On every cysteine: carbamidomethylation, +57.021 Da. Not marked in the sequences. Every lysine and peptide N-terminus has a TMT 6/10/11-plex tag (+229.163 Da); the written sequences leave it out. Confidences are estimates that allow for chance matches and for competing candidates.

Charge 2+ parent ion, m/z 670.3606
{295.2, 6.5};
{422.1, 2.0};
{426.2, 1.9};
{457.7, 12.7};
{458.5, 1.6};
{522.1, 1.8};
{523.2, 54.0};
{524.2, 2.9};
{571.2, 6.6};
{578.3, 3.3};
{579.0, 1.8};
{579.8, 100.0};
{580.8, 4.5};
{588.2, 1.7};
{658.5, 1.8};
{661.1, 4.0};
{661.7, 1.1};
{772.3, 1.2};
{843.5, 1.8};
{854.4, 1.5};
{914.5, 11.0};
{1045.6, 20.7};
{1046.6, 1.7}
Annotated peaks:
295.2  y2
426.2  y3
843.5  b6
914.5  b7
1045.6  b8
1046.6  b8 isotope
Sequences that fit: {"DILSNAAMLY": "99%"}
PTMs: only the fixed ones
Molecular formula: C57[13C]4H99N12[15N]O18S
Theoretical neutral mass: 1338.7056 Da
Precursor mass error: +0.8 ppm
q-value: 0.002

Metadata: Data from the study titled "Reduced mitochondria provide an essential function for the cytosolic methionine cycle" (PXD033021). Sample origin: Paratrimastix pyriformis. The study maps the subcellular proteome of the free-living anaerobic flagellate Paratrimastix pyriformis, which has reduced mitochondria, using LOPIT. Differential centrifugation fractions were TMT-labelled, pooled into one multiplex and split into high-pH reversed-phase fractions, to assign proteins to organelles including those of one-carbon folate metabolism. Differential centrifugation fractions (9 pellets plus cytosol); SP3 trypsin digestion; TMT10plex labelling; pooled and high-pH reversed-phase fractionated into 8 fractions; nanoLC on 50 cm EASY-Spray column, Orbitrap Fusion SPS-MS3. Sample conditions: material: cells; tmt channels: differential centrifugation subcellular fractions (LOPIT). The digesting enzyme was trypsin. Spectra from Orbitrap Fusion, fragmentation method CID. Fragments were measured at unit resolution, so match them within 0.5 m/z.